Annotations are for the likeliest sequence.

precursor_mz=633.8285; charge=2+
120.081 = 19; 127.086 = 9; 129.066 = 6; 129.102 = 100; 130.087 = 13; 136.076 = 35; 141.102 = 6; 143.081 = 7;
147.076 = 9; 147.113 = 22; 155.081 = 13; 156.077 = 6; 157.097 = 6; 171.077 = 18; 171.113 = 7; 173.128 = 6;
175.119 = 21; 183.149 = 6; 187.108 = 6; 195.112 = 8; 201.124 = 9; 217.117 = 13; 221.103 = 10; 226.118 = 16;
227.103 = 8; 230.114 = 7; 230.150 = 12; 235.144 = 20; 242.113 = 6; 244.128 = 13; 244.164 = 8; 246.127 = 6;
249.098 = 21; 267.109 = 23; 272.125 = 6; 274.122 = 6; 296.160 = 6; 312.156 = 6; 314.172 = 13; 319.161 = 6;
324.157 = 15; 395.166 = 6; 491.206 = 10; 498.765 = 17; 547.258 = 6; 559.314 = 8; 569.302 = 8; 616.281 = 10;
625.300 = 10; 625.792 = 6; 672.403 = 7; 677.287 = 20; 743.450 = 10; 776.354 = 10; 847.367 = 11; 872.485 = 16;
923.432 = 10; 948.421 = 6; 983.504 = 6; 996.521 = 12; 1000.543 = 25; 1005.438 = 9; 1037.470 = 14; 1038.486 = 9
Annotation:
  175.119 y(1)
  559.314 y(5)
  672.403 y(6)
  743.450 y(7)
  872.485 y(8)
  1000.543 y(9)
  569.302 y(10)++
  267.109 b(2)
  395.166 b(3)
  983.504 y(9)-NH3
  249.098 b(2)-H2O
  296.160 int EAL-H2O
  314.172 int EAL
Plausible peptides:
1. EHQEALAALER | high, 99%
Monoisotopic mass: 1265.6364 Da
Intensity explained: 21%
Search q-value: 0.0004
Precursor neutral mass: 1265.642 Da
Order not shown by the fragments: A7-E10

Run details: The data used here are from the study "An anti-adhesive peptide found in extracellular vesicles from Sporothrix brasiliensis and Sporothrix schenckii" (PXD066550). Organism: Sporothrix sp. Cleavage enzyme: trypsin. Acquisition details: instrument Orbitrap Exploris 480, fragmentation HCD.